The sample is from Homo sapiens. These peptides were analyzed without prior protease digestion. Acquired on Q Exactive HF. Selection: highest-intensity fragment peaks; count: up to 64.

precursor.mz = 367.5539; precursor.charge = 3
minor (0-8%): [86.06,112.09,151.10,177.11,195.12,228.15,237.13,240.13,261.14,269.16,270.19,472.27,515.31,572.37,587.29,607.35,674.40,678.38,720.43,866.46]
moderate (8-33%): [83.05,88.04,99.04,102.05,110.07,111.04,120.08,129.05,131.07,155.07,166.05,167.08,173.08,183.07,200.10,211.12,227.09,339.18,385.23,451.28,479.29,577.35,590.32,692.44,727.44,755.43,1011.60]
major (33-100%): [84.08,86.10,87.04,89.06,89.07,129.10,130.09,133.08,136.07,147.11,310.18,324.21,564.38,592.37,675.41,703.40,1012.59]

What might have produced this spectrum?
#1 AQARPPGIYK [99%]

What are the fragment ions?
136.07 = imm Y | 84.08 = imm K-NH3 | 86.10 = imm L/I | 147.11 = y1 | 130.09 = y1-NH3 | 310.18 = y2 | 1012.59 = y9-NH3 | 451.28 = y8++ | 183.07 = b2-NH3 | 200.10 = b2 | 577.35 = y5 | 674.40 = y6 | 112.09 = imm R-NH3 | 515.31 = y9++ | 678.38 = b7

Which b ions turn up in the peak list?
b2 and b7.

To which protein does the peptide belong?
mRNA-capping enzyme (RNGTT, O60942), residues 157 to 166.

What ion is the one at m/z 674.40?
m/z 674.40 is y6: the last 6 residues (PPGIYK), charge 1+.

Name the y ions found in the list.
y1, y2, y5, y6, y8 and y9.